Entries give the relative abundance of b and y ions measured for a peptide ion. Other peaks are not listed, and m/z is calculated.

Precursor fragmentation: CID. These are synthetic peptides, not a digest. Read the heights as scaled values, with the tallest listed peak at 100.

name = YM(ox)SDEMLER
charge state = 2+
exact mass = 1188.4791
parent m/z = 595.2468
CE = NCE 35
mass	norm. int.	ion
175.119	1.3	y1
274.647	0.1	y4²⁺
304.162	5.3	y2
311.106	20.3	b2
339.168	0.1	y5²⁺
398.138	2.8	b3
417.246	5.5	y3
440.197	0.3	y7²⁺
513.165	10.6	b4
513.715	10.6	y8²⁺
548.286	7.1	y4
642.208	2.2	b5
677.329	8.7	y5
773.248	1.6	b6
792.356	9.4	y6
879.388	100.0	y7
886.332	2.5	b7
1015.375	2.4	b8
1026.423	3.2	y8

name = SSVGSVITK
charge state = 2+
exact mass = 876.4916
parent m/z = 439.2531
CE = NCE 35
mass	norm. int.	ion
147.113	10.1	y1
175.071	21.4	b2
248.160	5.7	y2
274.140	6.3	b3
274.176	6.3	y5²⁺
331.161	3.7	b4
352.221	37.3	y7²⁺
361.245	3.3	y3
395.737	4.2	y8²⁺
418.193	2.3	b5
460.313	4.0	y4
517.262	1.5	b6
547.345	11.5	y5
604.366	100.0	y6
630.346	3.0	b7
703.435	70.1	y7
731.393	5.5	b8
790.467	1.3	y8

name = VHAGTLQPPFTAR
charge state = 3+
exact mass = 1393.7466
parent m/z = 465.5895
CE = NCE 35
mass	norm. int.	ion
174.106	0.1	y3²⁺
175.119	0.3	y1
183.100	0.1	b4²⁺
233.624	0.1	b5²⁺
237.135	0.4	b2
246.156	0.2	y2
290.166	1.9	b6²⁺
296.166	1.0	y5²⁺
308.172	0.3	b3
344.692	100.0	y6²⁺
347.204	0.6	y3
354.195	33.9	b7²⁺
365.193	0.3	b4
402.722	3.6	b8²⁺
408.722	2.0	y7²⁺
451.248	0.8	b9²⁺
466.241	0.1	b5
494.272	0.6	y4
524.782	0.4	b10²⁺
544.298	0.2	y10²⁺
575.306	0.4	b11²⁺
579.325	5.8	b6
591.325	5.7	y5
610.825	0.2	b12²⁺
648.346	0.3	y12²⁺
688.378	28.2	y6
707.383	28.2	b7
804.436	0.1	b8
816.436	0.2	y7

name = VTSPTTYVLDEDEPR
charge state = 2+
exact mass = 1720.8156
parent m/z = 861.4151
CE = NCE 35
mass	norm. int.	ion
272.172	11.1	y2
288.155	0.2	b3
385.208	0.7	b4
401.214	7.4	y3
437.201	0.3	y7²⁺
486.256	1.2	b5
516.241	7.9	y4
568.267	0.4	y9²⁺
587.304	3.8	b6
618.791	0.3	y10²⁺
645.284	18.9	y5
669.315	0.7	y11²⁺
717.841	100.0	y12²⁺
750.367	9.9	b7
760.311	44.5	y6
761.357	90.8	y13²⁺
811.881	4.1	y14²⁺
849.435	11.8	b8
873.395	58.4	y7
962.519	10.4	b9
972.463	52.4	y8
1077.546	8.4	b10
1135.527	35.9	y9
1206.589	3.5	b11
1236.574	14.4	y10
1321.616	9.7	b12
1337.622	4.6	y11
1434.675	20.1	y12
1450.658	12.0	b13
1521.707	10.7	y13
1547.711	0.8	b14
1622.754	0.3	y14

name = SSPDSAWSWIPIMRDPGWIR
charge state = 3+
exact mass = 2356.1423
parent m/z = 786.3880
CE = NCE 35
mass	norm. int.	ion
237.645	0.1	y3²⁺
266.156	0.1	y4²⁺
272.124	0.3	b3
288.203	0.4	y2
372.195	0.5	y6²⁺
387.151	1.1	b4
450.246	1.8	y7²⁺
474.183	1.6	b5
474.282	1.6	y3
531.304	0.8	y4
545.220	7.3	b6
572.308	1.2	y9²⁺
620.835	37.6	y10²⁺
628.357	28.9	y5
677.377	22.4	y11²⁺
731.299	8.0	b7
743.383	3.7	y6
770.416	41.1	y12²⁺
807.890	0.8	b14²⁺
813.932	56.4	y13²⁺
818.332	4.0	b8
865.404	10.3	b15²⁺
899.485	0.7	y7
906.972	100.0	y14²⁺
913.930	1.1	b16²⁺
942.441	25.4	b17²⁺
942.491	25.4	y15²⁺
1004.411	3.5	b9
1035.481	1.3	b18²⁺
1043.520	16.7	y17²⁺
1117.495	12.7	b10
1135.562	0.7	y19²⁺
1143.609	0.3	y9
1214.548	1.0	b11
1240.662	0.1	y10
1327.632	0.6	b12
1458.672	0.5	b13

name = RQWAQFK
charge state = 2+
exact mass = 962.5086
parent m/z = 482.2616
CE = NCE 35
mass	norm. int.	ion
147.113	7.6	y1
247.142	0.3	y4²⁺
271.645	3.9	b4²⁺
285.167	4.6	b2
294.181	29.5	y2
335.675	2.9	b5²⁺
340.182	0.2	y5²⁺
404.211	5.8	y6²⁺
409.209	2.7	b6²⁺
422.240	4.6	y3
471.246	9.1	b3
493.277	5.0	y4
542.283	28.7	b4
670.342	100.0	b5
679.356	5.2	y5
807.415	5.4	y6
817.410	52.3	b6